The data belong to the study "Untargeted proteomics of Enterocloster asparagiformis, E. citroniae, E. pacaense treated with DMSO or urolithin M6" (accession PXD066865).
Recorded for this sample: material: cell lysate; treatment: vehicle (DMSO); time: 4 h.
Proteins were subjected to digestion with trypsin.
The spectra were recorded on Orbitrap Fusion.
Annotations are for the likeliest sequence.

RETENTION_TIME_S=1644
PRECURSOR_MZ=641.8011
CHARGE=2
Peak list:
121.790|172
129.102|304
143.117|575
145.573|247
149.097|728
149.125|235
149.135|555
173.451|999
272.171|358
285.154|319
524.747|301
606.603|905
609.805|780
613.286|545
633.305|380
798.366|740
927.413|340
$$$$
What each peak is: {"a2": 143.117, "y2": 272.171, "b3": 285.154, "y5": 613.286, "y7": 798.366, "y8": 927.413}
Candidate peptides:
1. GINAEGQGHM(ox)PR - 0.90
Modifications: oxidation on M10; Theoretical neutral mass: 1281.5884 Da; Error: -0.6 ppm; Explained intensity: 34%; Bond coverage: 5 of 11; Measured neutral mass: 1281.588 Da